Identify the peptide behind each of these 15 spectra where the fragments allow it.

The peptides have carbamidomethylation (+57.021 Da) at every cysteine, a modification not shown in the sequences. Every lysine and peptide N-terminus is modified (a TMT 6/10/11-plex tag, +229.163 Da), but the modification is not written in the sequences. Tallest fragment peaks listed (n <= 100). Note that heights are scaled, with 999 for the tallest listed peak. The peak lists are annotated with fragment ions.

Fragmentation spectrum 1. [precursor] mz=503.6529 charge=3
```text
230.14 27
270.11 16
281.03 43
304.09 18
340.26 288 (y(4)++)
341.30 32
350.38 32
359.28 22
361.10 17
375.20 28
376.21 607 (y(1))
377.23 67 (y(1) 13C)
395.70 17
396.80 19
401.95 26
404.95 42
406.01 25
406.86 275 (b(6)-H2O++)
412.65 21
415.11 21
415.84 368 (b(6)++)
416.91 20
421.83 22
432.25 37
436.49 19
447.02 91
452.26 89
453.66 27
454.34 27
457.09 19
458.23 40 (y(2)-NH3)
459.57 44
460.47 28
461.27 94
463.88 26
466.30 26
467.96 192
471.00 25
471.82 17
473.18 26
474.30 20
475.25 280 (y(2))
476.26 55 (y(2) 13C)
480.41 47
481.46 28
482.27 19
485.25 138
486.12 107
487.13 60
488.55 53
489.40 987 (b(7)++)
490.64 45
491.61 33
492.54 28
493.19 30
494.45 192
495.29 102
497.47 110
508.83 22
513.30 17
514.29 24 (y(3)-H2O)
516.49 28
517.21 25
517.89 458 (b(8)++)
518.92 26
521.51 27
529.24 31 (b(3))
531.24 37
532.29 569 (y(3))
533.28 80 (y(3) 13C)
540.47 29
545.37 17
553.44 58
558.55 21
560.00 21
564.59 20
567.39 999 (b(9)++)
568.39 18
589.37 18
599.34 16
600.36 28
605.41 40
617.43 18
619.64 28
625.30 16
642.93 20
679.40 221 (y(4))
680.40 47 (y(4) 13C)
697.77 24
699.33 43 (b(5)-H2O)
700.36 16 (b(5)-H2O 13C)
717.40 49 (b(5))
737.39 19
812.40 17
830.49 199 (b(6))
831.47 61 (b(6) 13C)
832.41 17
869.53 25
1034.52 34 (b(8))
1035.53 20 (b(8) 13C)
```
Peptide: SVITSIFGVK - 99%
Error: -0.7 ppm; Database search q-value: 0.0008; Species: Rattus norvegicus

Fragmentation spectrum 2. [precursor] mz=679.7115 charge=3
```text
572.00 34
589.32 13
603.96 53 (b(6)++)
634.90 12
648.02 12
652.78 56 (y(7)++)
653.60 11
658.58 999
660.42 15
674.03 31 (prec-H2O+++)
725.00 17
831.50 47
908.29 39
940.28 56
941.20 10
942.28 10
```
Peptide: NEM[Oxidation]NKDLENVK - 90%
Error: -2.7 ppm; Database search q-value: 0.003; Species: Rattus norvegicus

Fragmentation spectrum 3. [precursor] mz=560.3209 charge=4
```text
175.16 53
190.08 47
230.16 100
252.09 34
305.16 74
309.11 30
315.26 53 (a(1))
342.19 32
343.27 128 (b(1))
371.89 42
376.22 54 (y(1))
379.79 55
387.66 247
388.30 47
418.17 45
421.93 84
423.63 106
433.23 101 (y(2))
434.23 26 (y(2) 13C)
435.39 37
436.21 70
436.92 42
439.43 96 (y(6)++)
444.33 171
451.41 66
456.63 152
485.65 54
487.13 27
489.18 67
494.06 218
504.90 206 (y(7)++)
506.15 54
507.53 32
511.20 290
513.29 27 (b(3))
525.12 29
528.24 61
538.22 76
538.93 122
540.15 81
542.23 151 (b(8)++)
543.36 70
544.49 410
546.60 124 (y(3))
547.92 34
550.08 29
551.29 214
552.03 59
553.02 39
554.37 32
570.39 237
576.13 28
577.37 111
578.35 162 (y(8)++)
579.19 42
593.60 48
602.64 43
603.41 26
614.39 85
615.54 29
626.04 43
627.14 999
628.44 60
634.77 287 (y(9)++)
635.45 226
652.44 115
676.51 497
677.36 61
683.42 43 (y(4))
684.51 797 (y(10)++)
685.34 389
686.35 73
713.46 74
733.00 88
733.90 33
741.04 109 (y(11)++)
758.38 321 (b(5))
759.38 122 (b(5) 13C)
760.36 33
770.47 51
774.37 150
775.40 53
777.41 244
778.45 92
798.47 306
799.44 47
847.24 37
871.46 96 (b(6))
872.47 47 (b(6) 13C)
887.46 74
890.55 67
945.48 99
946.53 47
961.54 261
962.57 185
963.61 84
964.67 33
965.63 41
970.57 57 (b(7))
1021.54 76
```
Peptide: LLGNMIVIM[Oxidation]MGHHLGK - 90% or LLGNMIVIMM[Oxidation]GHHLGK - 5%
The site of the modification is ambiguous.
Error: -3.2 ppm

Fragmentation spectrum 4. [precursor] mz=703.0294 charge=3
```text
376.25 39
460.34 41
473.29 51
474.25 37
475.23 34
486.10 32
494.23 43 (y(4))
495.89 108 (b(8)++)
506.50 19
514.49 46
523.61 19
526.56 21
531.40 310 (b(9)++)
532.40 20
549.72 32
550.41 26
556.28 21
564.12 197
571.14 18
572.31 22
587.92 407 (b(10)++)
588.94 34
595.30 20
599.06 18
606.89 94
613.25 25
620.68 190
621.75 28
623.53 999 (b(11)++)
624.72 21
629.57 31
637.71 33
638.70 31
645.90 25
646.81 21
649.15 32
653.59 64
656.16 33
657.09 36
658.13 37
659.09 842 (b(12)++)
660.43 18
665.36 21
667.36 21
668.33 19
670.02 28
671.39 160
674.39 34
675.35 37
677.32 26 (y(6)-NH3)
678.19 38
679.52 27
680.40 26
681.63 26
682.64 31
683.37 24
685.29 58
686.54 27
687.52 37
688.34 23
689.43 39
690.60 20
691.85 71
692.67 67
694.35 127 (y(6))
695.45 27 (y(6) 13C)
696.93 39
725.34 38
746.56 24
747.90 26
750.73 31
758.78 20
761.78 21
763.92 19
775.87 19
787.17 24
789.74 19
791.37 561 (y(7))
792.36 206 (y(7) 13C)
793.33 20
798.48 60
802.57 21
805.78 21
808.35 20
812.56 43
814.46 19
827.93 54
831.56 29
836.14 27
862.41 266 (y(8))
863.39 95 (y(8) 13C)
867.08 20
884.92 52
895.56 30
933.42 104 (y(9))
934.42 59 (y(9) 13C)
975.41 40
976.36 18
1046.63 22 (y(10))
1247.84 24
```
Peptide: NSNTMAAAALAAPSLGFDR - 99%
Error: -3.2 ppm; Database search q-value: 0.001

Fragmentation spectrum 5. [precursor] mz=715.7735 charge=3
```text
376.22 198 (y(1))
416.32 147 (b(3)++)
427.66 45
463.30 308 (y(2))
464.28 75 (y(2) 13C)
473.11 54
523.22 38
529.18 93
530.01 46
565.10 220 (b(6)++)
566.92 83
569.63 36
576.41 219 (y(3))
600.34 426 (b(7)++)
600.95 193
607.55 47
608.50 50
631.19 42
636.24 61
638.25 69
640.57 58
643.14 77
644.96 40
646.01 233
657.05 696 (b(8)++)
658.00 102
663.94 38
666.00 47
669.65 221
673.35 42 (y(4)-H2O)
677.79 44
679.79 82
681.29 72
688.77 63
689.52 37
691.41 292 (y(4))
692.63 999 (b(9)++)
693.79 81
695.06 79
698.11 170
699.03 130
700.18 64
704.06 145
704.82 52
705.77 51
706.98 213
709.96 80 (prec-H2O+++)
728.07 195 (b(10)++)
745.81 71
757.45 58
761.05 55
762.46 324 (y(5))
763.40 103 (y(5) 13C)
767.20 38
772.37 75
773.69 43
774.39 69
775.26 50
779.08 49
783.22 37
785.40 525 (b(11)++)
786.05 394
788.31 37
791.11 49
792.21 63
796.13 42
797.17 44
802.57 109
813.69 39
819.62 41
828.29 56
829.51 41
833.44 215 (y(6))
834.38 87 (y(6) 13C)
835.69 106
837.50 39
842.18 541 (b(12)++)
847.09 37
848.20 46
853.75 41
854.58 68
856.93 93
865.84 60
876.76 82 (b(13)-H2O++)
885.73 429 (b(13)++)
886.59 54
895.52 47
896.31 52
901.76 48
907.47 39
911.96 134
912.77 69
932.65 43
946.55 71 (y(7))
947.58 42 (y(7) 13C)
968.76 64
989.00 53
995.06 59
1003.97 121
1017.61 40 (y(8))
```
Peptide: EKDILAAIAADLSK - 99%
Error: -1.8 ppm; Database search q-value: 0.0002

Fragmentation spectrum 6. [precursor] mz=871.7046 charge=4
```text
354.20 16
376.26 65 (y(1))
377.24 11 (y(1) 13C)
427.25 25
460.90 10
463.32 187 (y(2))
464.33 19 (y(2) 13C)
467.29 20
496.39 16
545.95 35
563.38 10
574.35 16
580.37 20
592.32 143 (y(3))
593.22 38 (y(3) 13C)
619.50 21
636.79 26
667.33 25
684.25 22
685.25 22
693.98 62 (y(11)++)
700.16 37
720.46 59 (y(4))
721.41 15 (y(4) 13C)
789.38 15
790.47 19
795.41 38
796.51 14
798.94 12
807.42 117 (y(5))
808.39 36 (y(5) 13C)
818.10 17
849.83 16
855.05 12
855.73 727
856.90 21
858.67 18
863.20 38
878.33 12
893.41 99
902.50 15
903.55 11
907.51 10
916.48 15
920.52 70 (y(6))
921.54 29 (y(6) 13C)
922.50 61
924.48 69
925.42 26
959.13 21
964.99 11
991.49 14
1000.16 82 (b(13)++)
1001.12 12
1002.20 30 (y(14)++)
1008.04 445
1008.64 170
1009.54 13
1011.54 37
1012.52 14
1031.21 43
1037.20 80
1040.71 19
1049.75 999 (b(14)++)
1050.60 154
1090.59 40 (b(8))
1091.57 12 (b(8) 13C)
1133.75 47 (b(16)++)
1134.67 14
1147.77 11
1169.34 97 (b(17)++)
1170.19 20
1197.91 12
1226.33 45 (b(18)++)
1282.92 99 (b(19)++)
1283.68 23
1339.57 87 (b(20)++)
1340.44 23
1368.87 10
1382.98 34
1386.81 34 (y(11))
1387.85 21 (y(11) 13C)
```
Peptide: GSNTCELVFEDCKVPAANILSQESK - 99%
Error: -2.9 ppm; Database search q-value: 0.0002; Species: Rattus norvegicus

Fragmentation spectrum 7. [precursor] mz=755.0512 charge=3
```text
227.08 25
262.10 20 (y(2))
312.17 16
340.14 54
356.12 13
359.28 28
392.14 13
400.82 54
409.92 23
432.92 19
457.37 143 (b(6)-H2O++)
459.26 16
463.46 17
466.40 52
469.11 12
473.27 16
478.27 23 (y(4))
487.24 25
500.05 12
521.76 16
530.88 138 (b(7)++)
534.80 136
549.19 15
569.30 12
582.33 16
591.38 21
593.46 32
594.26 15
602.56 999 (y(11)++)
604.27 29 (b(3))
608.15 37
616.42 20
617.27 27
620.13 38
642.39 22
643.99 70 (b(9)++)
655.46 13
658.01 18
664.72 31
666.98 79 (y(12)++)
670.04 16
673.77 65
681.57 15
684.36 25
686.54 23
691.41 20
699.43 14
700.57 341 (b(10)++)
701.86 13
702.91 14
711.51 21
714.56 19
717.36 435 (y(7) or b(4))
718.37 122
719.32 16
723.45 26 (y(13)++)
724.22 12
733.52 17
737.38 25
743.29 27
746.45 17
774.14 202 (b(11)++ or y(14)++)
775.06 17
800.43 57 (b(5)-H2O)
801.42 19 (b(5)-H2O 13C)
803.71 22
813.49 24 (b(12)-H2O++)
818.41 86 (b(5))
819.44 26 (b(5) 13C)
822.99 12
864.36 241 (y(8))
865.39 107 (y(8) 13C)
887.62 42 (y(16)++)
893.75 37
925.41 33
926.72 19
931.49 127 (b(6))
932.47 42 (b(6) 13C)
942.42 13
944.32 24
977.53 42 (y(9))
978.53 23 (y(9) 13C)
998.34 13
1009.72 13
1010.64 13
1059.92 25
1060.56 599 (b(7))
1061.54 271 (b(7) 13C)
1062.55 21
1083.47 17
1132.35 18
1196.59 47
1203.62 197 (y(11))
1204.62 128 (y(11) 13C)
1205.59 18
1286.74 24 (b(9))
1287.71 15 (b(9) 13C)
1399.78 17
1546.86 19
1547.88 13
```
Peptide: EMNLTLEPEIFPAATDSR - 99%
Error: -3.8 ppm; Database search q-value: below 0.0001

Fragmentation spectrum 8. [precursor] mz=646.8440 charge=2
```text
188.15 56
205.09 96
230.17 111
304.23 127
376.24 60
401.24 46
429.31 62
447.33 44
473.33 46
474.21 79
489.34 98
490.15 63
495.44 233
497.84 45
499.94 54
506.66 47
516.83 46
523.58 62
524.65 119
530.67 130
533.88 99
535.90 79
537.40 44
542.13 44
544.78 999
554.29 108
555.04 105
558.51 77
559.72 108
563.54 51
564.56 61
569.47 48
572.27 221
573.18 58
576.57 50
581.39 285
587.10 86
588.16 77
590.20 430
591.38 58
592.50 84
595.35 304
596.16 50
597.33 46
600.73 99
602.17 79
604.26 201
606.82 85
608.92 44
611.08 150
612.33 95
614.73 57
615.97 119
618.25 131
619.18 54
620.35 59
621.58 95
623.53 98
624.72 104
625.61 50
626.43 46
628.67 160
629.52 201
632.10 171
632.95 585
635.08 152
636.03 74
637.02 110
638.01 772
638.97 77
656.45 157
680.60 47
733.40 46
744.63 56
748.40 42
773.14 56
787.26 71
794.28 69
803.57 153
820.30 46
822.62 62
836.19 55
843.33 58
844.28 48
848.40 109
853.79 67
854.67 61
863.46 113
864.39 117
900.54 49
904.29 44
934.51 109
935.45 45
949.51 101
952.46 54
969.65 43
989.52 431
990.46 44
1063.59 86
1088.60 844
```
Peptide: not identified

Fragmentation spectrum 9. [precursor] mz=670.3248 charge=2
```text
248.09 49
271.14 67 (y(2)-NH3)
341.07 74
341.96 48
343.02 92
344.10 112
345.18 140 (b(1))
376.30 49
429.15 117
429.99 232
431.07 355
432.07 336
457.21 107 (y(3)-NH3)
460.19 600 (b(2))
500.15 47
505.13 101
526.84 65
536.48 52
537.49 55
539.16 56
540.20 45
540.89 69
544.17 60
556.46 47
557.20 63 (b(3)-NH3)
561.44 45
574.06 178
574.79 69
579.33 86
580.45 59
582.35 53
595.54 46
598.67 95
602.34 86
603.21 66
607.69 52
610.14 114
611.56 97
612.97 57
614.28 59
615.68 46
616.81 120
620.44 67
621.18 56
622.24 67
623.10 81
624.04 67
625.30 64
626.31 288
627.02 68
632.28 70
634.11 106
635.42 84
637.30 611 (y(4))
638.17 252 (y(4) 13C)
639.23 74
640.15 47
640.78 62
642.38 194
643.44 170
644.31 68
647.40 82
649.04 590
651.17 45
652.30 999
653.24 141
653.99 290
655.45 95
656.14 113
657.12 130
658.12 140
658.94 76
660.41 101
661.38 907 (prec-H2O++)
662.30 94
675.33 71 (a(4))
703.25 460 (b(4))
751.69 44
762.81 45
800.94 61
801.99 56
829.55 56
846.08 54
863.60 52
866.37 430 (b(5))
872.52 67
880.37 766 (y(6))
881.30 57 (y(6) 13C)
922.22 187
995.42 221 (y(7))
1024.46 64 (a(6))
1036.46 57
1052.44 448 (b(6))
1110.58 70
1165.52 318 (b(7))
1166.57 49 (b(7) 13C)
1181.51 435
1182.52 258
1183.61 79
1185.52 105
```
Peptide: DDNEYWLR - 95%
Error: -4.2 ppm; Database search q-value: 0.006; Species: Rattus norvegicus

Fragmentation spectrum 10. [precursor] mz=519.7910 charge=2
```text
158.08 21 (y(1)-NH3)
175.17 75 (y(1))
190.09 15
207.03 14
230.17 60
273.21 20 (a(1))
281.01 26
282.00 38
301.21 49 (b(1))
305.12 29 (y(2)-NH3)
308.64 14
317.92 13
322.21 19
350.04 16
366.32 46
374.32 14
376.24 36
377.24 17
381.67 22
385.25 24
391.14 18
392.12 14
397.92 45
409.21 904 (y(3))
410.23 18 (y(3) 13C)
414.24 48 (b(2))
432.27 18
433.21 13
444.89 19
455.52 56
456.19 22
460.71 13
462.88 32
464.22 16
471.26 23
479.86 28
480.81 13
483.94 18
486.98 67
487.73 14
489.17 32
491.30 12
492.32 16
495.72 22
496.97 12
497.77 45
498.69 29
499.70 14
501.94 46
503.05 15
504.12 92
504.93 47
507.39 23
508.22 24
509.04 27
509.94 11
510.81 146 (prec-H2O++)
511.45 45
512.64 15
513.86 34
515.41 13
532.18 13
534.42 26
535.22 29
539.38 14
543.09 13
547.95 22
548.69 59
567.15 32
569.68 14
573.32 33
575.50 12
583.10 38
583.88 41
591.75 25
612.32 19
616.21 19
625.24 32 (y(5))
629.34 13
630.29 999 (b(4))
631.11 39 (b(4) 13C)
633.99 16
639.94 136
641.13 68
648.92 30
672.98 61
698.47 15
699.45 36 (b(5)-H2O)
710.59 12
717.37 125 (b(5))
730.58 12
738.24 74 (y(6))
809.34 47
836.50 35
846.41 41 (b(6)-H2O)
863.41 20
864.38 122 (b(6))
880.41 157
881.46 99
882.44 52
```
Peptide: ALTDSFR - 85%
Error: -3.3 ppm; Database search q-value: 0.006; Species: Rattus norvegicus

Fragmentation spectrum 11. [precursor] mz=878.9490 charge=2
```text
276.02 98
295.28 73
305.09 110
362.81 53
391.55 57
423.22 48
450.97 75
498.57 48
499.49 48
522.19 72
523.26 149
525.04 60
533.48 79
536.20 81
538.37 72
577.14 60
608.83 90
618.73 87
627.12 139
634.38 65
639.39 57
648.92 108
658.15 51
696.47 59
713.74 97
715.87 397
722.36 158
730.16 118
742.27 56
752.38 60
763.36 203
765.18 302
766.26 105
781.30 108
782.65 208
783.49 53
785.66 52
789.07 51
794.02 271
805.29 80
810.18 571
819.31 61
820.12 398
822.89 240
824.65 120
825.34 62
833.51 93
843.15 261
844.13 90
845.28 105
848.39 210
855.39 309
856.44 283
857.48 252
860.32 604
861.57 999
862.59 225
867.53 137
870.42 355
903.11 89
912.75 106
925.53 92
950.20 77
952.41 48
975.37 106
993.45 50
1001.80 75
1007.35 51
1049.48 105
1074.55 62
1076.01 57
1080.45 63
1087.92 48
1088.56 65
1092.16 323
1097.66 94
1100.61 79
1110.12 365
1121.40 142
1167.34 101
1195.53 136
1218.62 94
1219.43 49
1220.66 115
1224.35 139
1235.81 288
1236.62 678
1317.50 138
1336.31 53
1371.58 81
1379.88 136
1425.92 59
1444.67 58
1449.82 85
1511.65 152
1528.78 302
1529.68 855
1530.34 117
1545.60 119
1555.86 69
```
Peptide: no confident match

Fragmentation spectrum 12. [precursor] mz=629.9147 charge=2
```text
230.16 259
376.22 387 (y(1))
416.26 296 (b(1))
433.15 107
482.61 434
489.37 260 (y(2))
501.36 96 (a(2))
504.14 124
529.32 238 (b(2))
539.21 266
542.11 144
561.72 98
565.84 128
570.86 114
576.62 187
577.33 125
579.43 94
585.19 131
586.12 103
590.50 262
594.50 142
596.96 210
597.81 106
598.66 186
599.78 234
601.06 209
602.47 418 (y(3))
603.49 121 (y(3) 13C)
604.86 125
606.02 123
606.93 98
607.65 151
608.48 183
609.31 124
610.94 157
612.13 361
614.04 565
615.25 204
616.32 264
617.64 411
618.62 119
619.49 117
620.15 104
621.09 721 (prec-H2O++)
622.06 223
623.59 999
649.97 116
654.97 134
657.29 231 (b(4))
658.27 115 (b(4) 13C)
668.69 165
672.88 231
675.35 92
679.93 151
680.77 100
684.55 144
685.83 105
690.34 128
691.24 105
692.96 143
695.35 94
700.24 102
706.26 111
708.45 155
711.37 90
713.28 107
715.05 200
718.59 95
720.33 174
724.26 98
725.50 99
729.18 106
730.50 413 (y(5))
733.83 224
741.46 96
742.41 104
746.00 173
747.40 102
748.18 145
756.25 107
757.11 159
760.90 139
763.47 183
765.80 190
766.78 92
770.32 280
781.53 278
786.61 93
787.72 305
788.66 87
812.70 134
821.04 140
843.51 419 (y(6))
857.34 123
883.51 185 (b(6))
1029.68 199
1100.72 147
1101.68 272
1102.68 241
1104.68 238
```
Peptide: WLAGLLK - 25% or WIAGIIK - 25%
Leucine and isoleucine cannot be told apart here.

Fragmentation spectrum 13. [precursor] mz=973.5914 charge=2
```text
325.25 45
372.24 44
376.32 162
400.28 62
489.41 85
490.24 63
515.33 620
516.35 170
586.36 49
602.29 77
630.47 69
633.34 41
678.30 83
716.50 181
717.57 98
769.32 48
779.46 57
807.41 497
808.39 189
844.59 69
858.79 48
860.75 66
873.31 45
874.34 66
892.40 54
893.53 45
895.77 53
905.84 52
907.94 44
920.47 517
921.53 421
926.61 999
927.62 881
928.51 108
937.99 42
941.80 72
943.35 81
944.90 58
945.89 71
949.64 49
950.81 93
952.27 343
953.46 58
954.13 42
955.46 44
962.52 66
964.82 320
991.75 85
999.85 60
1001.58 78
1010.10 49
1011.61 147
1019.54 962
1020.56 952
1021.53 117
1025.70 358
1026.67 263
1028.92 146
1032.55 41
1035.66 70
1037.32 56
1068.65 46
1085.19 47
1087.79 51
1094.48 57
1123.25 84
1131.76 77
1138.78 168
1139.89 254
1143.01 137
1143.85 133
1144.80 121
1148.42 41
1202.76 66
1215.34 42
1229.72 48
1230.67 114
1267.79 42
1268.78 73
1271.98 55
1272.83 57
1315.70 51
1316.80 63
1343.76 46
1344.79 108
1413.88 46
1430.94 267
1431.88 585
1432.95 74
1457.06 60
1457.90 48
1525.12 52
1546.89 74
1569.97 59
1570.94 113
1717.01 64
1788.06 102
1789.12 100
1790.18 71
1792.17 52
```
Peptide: not identified

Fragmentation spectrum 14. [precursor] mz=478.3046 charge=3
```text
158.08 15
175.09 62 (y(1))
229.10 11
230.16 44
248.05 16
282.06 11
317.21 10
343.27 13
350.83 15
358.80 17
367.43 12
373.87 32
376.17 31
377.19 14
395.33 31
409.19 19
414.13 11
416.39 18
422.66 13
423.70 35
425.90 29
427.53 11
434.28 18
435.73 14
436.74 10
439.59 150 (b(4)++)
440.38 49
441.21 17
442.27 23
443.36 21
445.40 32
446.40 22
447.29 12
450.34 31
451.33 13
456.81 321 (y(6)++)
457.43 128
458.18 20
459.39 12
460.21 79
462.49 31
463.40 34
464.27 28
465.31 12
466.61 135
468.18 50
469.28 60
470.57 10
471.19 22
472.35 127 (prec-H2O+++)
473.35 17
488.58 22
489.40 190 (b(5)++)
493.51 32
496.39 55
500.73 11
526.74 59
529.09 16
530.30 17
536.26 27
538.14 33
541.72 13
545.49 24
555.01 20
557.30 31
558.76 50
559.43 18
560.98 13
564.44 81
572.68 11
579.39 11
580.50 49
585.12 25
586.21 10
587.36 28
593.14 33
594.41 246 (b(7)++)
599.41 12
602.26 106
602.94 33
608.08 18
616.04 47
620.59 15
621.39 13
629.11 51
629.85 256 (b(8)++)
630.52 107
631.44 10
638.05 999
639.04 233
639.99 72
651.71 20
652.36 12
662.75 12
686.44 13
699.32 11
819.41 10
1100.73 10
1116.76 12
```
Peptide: SGFKVPLAR - 95%
Error: -3.3 ppm; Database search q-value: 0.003; Species: Rattus norvegicus

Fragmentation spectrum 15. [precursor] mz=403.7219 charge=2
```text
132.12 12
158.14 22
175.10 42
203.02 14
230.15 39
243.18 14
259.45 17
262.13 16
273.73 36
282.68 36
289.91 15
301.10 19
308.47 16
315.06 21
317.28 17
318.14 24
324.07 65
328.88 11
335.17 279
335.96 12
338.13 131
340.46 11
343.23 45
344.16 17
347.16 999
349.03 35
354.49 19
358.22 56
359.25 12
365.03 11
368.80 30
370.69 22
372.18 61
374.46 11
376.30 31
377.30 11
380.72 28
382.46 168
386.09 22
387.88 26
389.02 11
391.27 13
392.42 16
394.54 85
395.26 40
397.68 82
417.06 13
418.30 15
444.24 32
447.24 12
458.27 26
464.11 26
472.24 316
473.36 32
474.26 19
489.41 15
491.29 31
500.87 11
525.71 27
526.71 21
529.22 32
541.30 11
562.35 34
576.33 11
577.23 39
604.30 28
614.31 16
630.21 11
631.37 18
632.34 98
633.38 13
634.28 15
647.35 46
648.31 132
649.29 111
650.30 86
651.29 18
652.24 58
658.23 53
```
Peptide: unassigned

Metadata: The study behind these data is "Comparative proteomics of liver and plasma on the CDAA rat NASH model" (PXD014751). The sample comes from Rattus norvegicus. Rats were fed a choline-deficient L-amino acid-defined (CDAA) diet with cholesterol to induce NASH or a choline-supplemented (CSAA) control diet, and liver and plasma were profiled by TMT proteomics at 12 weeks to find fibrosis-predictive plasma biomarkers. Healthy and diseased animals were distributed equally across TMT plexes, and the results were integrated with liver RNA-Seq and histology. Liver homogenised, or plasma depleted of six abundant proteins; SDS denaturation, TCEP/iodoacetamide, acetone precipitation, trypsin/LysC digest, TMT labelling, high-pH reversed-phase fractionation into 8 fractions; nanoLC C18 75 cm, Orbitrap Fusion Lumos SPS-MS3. Experimental condition: strain: Han Wistar (RjHan:WI); time: 12 weeks on diet; diet: CDAA and CSAA animals mixed in one TMT plex. Protein digestion was performed with trypsin. Spectra were acquired by CID fragmentation; the instrument was Orbitrap Fusion Lumos. Fragment masses are of low resolution, good to about 0.5 m/z.